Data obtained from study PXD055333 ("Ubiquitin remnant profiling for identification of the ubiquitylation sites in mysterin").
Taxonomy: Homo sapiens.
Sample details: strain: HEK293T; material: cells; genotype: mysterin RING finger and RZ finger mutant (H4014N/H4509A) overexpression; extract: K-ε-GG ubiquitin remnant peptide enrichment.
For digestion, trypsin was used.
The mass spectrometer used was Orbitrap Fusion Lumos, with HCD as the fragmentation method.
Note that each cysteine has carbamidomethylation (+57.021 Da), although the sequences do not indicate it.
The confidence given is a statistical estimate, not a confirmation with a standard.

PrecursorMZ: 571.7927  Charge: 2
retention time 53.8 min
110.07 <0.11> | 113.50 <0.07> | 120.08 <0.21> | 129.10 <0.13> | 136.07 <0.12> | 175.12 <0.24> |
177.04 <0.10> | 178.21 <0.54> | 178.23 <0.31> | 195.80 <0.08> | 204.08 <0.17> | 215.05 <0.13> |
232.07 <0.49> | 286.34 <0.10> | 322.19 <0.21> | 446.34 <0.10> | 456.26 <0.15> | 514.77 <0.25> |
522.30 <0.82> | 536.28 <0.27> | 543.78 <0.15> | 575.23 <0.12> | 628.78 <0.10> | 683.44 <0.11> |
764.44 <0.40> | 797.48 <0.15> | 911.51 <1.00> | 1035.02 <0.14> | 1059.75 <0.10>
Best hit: ACFK(gg)SIFR
Reliability: 99%
Modifications: a diglycine remnant of ubiquitin on K4 | Error: +0.5 ppm | Intensity explained: 58% | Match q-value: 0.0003 | Precursor neutral mass: 1141.571 Da | Order taken from the database: S5-I6
Matched peaks: 120.08 is F immonium | 175.12 is y1 | 204.08 is a2 | 232.07 is b2 | 322.19 is y2 | 456.26 is y6 2+ | 522.30 is y4 | 536.28 is y7 2+ | 764.44 is y5 | 911.51 is y6